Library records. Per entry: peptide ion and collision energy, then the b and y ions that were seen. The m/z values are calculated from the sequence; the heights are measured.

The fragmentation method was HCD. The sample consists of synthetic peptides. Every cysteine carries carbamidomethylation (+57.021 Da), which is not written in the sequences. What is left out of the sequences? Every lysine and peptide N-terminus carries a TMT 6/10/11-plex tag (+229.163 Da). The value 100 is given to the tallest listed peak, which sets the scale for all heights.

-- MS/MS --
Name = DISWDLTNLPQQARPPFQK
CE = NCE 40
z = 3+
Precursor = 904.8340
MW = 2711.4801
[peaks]
1753.991   3% [y(13)]
1711.885   4% [b(13)]
1652.943   3% [y(12)]
1538.901   5% [y(11)]
1425.816   36% [y(10)]
1328.764   5% [y(9)]
1287.678   11% [b(9)]
1200.705   4% [y(8)]
1184.652   6% [y(18)(2+)]
1174.594   27% [b(8)]
1128.110   3% [y(17)(2+)]
1072.646   6% [y(7)]
1060.551   12% [b(7)]
991.555   8% [y(15)(2+)]
983.023   3% [b(15)(2+)]
959.504   25% [b(6)]
934.041   10% [y(14)(2+)]
877.499   10% [y(13)(2+)]
846.419   74% [b(5)]
845.508   76% [y(5)]
826.975   5% [y(12)(2+)]
769.954   7% [y(11)(2+)]
748.456   23% [y(4)]
731.393   8% [b(4)]
713.412   19% [y(10)(2+)]
664.885   2% [y(9)(2+)]
651.403   8% [y(3)]
545.313   36% [b(3)]
504.334   11% [y(2)]
458.281   32% [b(2)]
423.258   8% [y(5)(2+)]
376.276   40% [y(1)]
374.731   3% [y(4)(2+)]
345.197   100% [b(1)]

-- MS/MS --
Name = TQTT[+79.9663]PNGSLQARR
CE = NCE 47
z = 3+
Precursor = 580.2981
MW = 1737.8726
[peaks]
998.549   6% [y(9)]
901.496   4% [y(8)]
787.453   7% [y(7)]
730.432   4% [y(6)]
560.324   18% [b(3)]
530.316   7% [y(4)]
499.778   32% [y(9)(2+)]
459.276   64% [b(2)]
451.252   8% [y(8)(2+)]
402.257   4% [y(3)]
394.230   7% [y(7)(2+)]
365.720   6% [y(6)(2+)]
331.218   57% [b(1)]
322.204   5% [y(5)(2+)]
265.662   2% [y(4)(2+)]
201.632   3% [y(3)(2+)]
175.119   100% [y(1)]

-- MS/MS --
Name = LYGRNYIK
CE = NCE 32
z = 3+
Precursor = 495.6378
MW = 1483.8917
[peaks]
766.466   9% [y(4)]
652.423   16% [y(3)]
571.830   10% [y(7)(2+)]
563.339   6% [b(3)]
555.319   8% [b(7)(2+)]
506.318   15% [b(2)]
498.777   6% [b(6)(2+)]
490.298   23% [y(6)(2+)]
489.360   48% [y(2)]
417.245   12% [b(5)(2+)]
376.276   100% [y(1)]
360.224   26% [b(4)(2+)]
343.254   16% [b(1)]

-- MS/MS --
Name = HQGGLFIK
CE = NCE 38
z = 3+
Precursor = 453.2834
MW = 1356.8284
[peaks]
869.483   2% [b(6)]
806.534   1% [y(5)]
749.512   1% [y(4)]
722.415   13% [b(5)]
636.428   22% [y(3)]
609.331   47% [b(4)]
552.309   8% [b(3)]
495.288   9% [b(2)]
489.360   55% [y(2)]
376.276   100% [y(1)]
367.229   43% [b(1)]
361.711   5% [b(5)(2+)]
305.169   64% [b(4)(2+)]
276.658   42% [b(3)(2+)]
248.147   18% [b(2)(2+)]
184.118   4% [b(1)(2+)]

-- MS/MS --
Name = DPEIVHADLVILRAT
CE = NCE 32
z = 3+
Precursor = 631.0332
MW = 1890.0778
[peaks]
1108.647   15% [y(10)]
971.588   65% [y(9)]
900.551   53% [y(8)]
785.524   24% [y(7)]
783.445   100% [b(5)]
773.951   15% [y(14)(2+)]
716.406   6% [b(11)(2+)]
684.377   56% [b(4)]
672.440   35% [y(6)]
659.864   18% [b(10)(2+)]
610.330   38% [b(9)(2+)]
573.372   24% [y(5)]
571.292   29% [b(3)]
554.827   44% [y(10)(2+)]
553.788   74% [b(8)(2+)]
496.274   29% [b(7)(2+)]
460.756   74% [b(6)(2+)]
460.288   6% [y(4)]
347.204   3% [y(3)]
345.197   26% [b(1)]

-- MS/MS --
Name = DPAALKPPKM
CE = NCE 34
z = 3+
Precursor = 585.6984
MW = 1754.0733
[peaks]
1058.680   2% [y(5)]
1054.666   3% [b(6)]
705.949   61% [y(9)(2+)]
701.422   85% [y(4)]
697.408   11% [b(5)]
657.423   3% [y(8)(2+)]
621.904   8% [y(7)(2+)]
604.369   19% [y(3)]
584.324   16% [b(4)]
576.363   3% [b(7)(2+)]
529.843   13% [y(5)(2+)]
527.837   78% [b(6)(2+)]
513.287   7% [b(3)]
507.316   7% [y(2)]
442.250   2% [b(2)]
351.215   11% [y(4)(2+)]
345.197   100% [b(1)]
302.688   1% [y(3)(2+)]
150.058   1% [y(1)]

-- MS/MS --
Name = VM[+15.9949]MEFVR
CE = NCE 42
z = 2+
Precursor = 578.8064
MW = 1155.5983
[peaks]
883.426   4% [b(5)]
736.357   12% [b(4)]
681.339   11% [y(5)]
607.315   7% [b(3)]
550.298   3% [y(4)]
476.274   11% [b(2)]
421.256   31% [y(3)]
329.239   31% [b(1)]
274.187   8% [y(2)]
175.119   100% [y(1)]

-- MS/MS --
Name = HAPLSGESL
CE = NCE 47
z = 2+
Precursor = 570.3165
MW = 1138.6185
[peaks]
792.457   2% [b(6)]
735.435   2% [b(5)]
648.403   5% [b(4)]
535.319   4% [b(3)]
438.266   100% [b(2)]
396.732   2% [b(6)(2+)]
367.229   63% [b(1)]
324.705   3% [b(4)(2+)]
219.134   16% [y(2)]
132.102   18% [y(1)]
110.071   1% [Imm-H]

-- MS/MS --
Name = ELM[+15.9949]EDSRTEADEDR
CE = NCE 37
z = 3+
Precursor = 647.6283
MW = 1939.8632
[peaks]
883.883   3% [b(13)(2+)]
863.402   8% [b(5)]
835.343   9% [y(7)]
826.370   2% [b(12)(2+)]
761.848   6% [b(11)(2+)]
748.375   1% [b(4)]
735.294   1% [y(12)(2+)]
734.295   5% [y(6)]
661.776   1% [y(11)(2+)]
619.332   2% [b(3)]
605.253   8% [y(5)]
597.255   5% [y(10)(2+)]
539.742   100% [y(9)(2+)]
534.215   3% [y(4)]
496.226   2% [y(8)(2+)]
472.297   7% [b(2)]
419.188   18% [y(3)]
359.213   8% [b(1)]
290.146   18% [y(2)]
175.119   28% [y(1)]

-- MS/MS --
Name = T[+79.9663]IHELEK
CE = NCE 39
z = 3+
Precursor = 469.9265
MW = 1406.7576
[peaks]
884.504   1% [y(5)]
790.370   3% [b(4)]
747.445   37% [y(4)]
661.327   8% [b(3)]
618.402   73% [y(3)]
524.268   8% [b(2)]
516.752   1% [b(6)(2+)]
505.318   100% [y(2)]
499.298   1% [y(6)(2+)]
452.231   3% [b(5)(2+)]
442.756   11% [y(5)(2+)]
411.184   27% [b(1)]
395.689   27% [b(4)(2+)]
376.276   76% [y(1)]
331.167   60% [b(3)(2+)]